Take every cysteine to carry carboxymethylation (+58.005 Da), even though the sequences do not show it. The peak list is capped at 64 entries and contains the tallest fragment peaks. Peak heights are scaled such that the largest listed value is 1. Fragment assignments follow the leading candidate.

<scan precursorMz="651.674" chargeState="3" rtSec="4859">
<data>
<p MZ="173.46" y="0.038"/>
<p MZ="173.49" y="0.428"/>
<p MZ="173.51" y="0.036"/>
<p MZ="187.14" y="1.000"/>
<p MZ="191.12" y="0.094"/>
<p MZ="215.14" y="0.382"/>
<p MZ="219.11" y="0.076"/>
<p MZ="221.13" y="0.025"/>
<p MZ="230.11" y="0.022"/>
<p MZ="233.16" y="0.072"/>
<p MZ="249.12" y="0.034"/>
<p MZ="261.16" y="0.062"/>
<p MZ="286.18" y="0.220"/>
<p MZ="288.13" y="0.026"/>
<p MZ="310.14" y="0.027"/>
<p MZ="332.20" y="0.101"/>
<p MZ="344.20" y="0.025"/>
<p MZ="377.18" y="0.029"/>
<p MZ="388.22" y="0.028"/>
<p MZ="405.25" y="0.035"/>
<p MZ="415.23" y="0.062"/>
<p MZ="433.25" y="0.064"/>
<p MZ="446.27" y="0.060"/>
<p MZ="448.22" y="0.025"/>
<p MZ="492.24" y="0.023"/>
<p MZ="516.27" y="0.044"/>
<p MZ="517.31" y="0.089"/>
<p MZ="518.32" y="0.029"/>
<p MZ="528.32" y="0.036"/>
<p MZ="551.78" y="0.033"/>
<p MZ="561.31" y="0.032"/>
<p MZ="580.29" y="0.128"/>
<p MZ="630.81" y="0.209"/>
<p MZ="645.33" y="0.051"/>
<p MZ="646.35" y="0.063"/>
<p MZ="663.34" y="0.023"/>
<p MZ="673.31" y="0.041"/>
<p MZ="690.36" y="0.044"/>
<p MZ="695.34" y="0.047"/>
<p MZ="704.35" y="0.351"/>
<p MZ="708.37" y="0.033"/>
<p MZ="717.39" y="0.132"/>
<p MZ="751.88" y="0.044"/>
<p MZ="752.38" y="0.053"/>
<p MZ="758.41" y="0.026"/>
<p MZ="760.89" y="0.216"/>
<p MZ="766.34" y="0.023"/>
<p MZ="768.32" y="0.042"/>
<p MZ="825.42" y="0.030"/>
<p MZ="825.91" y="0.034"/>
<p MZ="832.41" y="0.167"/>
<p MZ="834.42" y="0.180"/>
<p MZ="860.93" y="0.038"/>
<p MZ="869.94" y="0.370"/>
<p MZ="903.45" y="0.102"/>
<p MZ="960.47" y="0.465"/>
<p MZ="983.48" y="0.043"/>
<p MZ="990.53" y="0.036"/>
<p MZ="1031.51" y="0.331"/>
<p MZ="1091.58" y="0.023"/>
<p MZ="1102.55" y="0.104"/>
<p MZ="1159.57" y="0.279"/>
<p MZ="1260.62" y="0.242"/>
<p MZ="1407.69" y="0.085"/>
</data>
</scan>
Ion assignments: 446.27 (y5); 517.31 (y6); 646.35 (y7); 717.39 (y8); 832.41 (y9); 903.45 (y10); 960.47 (y11); 1031.51 (y12); 516.27 (y12²⁺); 1102.55 (y13); 551.78 (y13²⁺); 1159.57 (y14); 580.29 (y14²⁺); 1260.62 (y15); 630.81 (y15²⁺); 1407.69 (y16); 704.35 (y16²⁺); 760.89 (y17²⁺); 834.42 (y18²⁺); 869.94 (y19²⁺); 215.14 (b2); 286.18 (b3); 433.25 (b4); 695.34 (y16-H2O²⁺); 751.88 (y17-H2O²⁺); 752.38 (y17-NH3²⁺); 825.42 (y18-H2O²⁺); 825.91 (y18-NH3²⁺); 860.93 (y19-H2O²⁺); 415.23 (b4-H2O); 528.32 (b5-H2O); 187.14 (a2); 405.25 (a4); 191.12 (internal AF-CO); 219.11 (internal AF); 221.13 (internal FT-CO); 230.11 (internal TGA); 233.16 (internal FL-CO); 249.12 (internal FT); 261.16 (internal FL); 332.20 (internal LAF); 377.18 (internal FTGA)
Best hit: TLAFLFTGAAGADAEAGGGKK
Estimated confidence: near certain, 99%
Modifications: none
Molecular formula: C87H137N23O28
Theoretical neutral mass: 1952.0003 Da
Intensity explained: 85%
Bond coverage: 15 of 20
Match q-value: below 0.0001
Residues the ladder does not order: T1-L2, G17-K21

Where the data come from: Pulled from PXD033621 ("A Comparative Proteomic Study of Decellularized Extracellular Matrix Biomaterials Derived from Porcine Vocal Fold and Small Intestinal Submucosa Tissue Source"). Origin (species): Sus scrofa. Sample conditions: material: vocal fold; treatment: decellularized. For digestion, trypsin was used. Spectra from Orbitrap Fusion.